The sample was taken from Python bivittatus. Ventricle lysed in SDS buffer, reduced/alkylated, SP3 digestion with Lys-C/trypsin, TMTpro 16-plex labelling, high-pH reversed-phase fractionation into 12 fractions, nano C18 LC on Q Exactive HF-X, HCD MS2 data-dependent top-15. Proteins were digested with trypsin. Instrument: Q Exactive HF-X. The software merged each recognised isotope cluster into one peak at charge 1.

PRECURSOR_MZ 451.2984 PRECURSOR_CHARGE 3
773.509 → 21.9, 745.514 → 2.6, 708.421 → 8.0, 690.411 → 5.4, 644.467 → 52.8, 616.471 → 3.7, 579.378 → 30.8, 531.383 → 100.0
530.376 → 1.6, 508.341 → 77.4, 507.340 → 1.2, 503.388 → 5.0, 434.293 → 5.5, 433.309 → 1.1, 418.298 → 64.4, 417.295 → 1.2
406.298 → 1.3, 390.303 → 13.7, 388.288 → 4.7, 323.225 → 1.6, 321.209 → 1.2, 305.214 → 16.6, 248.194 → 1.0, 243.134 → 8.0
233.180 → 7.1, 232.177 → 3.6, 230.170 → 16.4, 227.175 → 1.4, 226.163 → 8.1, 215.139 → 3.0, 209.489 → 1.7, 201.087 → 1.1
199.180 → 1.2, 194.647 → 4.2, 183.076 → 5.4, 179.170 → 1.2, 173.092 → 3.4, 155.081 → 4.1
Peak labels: y1^2 +K(tmtpro) at 226.163, y2 +G at 508.341, y3 +A at 579.378, y4 +E at 708.421, b1 +(tmtpro)-I at 418.298, b2 +I at 531.383, b3 +L at 644.467, b4 +E at 773.509, y1-18 at 433.309, y1-17 at 434.293, y4-18 at 690.411, a1 at 390.303, a2 at 503.388, a3 at 616.471, a4 at 745.514, EA-28 internal at 173.092, EA-18 internal at 183.076, IL-28 internal at 199.180, EA internal at 201.087, LE-28 internal at 215.139, IL internal at 227.175, LE internal at 243.134, intact tag at 305.214
Rank 1: (tmtpro)-IILEAGK(tmtpro) (prob. 0.80) / (tmtpro)-ILLEAGK(tmtpro) (prob. 0.15)
Leucine and isoleucine cannot be told apart here.
Neutral mass: 1350.873 Da